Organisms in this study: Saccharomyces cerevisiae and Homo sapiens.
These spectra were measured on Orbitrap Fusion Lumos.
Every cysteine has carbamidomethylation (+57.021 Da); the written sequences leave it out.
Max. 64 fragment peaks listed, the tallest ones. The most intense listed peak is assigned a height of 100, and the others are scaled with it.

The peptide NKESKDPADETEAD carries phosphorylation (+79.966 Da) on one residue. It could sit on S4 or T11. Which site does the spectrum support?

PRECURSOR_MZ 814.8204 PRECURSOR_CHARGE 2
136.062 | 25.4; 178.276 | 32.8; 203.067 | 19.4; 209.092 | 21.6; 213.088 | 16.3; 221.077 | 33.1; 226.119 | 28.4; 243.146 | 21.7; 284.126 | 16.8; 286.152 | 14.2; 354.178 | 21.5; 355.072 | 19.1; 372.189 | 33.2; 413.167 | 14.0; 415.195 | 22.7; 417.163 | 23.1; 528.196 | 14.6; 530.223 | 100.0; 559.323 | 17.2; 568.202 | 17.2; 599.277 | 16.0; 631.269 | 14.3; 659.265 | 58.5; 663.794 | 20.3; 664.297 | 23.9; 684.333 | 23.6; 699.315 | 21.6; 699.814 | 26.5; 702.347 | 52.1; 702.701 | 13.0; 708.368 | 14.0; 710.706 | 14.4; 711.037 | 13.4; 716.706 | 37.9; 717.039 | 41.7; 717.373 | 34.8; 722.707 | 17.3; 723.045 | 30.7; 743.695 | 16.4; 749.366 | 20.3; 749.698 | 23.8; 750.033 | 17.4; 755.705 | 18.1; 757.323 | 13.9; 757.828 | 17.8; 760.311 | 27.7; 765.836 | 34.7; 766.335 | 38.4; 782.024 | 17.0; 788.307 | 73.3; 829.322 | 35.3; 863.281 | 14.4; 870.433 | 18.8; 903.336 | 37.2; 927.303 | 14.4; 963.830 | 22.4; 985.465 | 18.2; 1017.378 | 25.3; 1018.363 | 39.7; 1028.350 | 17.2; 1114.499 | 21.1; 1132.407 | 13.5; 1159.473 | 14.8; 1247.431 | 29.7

It sits on T11: NKESKDPADET[Phospho]EAD. Supporting ion data: b6 at 702.347, b8 at 870.433 and b10 at 1114.499. Fit: T11, not S4.

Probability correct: 0.99
Peak identities: 927.303 is y8 | 243.146 is b2 | 372.189 is b3 | 702.347 is b6 | 870.433 is b8 | 985.465 is b9 | 1114.499 is b10 | 417.163 is y4-H3PO4 | 829.322 is y8-H3PO4 | 1159.473 is y11-H3PO4 | 226.119 is b2-NH3 | 354.178 is b3-H2O | 684.333 is b6-H2O | 599.277 is b11-H3PO4²⁺ | 663.794 is b12-H3PO4²⁺ | 699.315 is b13-H3PO4²⁺ | 765.836 is parent-H3PO4²⁺ | 284.126 is int(DPA) | 413.167 is int(PADE) | 664.297 is b12-H3PO4²⁺ 13C | 699.814 is b13-H3PO4²⁺ 13C | 766.335 is parent-H3PO4²⁺ 13C